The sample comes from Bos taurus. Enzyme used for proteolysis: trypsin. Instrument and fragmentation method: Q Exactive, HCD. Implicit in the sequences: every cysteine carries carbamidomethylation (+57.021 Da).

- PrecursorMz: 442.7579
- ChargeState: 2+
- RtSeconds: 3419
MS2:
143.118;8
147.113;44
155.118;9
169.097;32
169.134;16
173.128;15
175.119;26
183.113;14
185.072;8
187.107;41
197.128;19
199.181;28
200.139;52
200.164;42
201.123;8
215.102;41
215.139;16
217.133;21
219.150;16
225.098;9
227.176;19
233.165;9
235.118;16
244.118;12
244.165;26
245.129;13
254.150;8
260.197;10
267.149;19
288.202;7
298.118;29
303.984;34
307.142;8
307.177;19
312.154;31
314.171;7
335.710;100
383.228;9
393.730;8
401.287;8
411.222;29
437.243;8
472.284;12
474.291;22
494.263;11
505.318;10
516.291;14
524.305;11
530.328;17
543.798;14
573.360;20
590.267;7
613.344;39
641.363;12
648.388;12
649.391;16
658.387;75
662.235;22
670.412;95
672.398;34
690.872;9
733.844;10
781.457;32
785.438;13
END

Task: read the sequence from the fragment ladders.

The uncharged mass of the precursor at m/z 442.7579 (2+) is 883.501 Da.

Starting from water plus a proton (19.018), the y series reads from the C-terminus:
y1 147.113: +128.095 = K
y2 260.197: +113.084 = L/I
y4 474.291: +214.094 = tentatively D + V, order unknown
y5 573.360: +99.069 = V
y6 670.412: +97.052 = P
y7 785.438: +115.026 = D
Going from the last y ion to the whole peptide (MH+): 99.07 = V

b fragments, read from the N-terminus, starting with one proton (1.007):
b2 215.102: +214.095 = tentatively D + V, order unknown
b3 312.154: +97.052 = P
b4 411.222: +99.068 = V

So far the sequence reads VDPV{214.094}LK, with masses in place of the unread parts. Any L could be I.

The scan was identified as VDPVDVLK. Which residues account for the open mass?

214.094 = DV (calculated 214.095)
Total: 883.501 Da calculated, 883.501 Da from the precursor.

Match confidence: firm, 99%
Ions assigned: {"335.710": "y6²⁺", "670.412": "y6", "147.113": "y1", "215.102": "b2", "187.107": "a2", "312.154": "b3", "411.222": "b4", "474.291": "y4", "573.360": "y5", "785.438": "y7", "524.305": "internal PVDVL", "260.197": "y2", "383.228": "a4", "314.171": "internal VDV"}